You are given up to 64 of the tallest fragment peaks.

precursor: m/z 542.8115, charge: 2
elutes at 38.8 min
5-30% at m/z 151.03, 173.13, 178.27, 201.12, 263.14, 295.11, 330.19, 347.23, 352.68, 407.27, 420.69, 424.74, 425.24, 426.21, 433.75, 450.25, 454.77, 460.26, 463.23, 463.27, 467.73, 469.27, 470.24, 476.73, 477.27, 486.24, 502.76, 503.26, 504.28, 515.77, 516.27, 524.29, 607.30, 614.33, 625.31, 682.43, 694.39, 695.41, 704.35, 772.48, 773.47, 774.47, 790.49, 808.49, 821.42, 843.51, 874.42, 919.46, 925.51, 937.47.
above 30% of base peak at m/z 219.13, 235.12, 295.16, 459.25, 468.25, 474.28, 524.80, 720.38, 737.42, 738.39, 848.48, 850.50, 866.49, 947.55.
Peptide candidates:
* HPIYNIKSL: 99%
Chemical formula: C51H81N13O13; Theoretical neutral mass: 1083.6077 Da; Precursor mass error: +0.7 ppm; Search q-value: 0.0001; Source protein: KRR1 small subunit processome component homolog (KRR1, Q13601); Taxon: Homo sapiens; Measured neutral mass: 1083.608 Da; Order not fixed by the main ion series: Y4-N5
Peak annotations:
| m/z | ion |
|---|---|
| 201.12 | y2-H2O |
| 219.13 | y2 |
| 235.12 | b2 |
| 330.19 | b3-H2O |
| 347.23 | y3 |
| 424.74 | b7-H2O 2+ |
| 425.24 | b7-NH3 2+ |
| 433.75 | b7 2+ |
| 468.25 | b8-H2O 2+ |
| 474.28 | y8 2+ |
| 477.27 | b8 2+ |
| 504.28 | int(IYNI) |
| 607.30 | b5-H2O |
| 625.31 | b5 |
| 720.38 | b6-H2O |
| 737.42 | y6 |
| 738.39 | b6 |
| 848.48 | b7-H2O |
| 850.50 | y7 |
| 866.49 | b7 |
| 947.55 | y8 |

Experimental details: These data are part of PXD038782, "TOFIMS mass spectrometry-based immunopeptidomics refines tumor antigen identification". The sample was sourced from Homo sapiens. Sample conditions: extract: HLA ligand immunoaffinity purification; method: Orbitrap Fusion Lumos DDA. The workflow contained no protease digestion step. Fragmentation mode: CID.